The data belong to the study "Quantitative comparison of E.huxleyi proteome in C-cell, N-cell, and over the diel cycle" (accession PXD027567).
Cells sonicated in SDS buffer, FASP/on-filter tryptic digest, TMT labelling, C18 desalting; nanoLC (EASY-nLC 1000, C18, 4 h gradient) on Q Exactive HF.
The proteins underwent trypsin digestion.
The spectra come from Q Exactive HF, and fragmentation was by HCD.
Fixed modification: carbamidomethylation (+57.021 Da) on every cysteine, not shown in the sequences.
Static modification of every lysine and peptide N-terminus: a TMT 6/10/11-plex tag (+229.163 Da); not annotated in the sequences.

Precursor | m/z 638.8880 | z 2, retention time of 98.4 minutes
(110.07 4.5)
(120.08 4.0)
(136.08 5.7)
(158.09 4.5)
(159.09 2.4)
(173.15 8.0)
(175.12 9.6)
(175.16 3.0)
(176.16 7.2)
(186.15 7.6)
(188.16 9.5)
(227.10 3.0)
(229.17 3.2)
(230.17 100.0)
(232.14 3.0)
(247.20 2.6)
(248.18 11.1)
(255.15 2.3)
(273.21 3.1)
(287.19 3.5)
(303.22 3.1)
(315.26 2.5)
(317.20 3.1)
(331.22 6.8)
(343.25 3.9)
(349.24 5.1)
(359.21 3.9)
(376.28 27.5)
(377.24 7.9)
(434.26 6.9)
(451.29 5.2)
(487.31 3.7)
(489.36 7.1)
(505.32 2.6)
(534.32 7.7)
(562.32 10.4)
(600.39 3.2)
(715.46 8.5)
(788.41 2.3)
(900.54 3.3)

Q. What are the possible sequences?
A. FGQPEIK
Match probability: 95%

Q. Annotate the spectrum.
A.
immonium F 120.08
cleaved tag 230.17
a1 349.24
y1 376.28
b1 377.24
b2 434.26
y2 489.36
a3 534.32
b3 562.32
y3-H2O 600.39
y4 715.46
b5 788.41
y6 900.54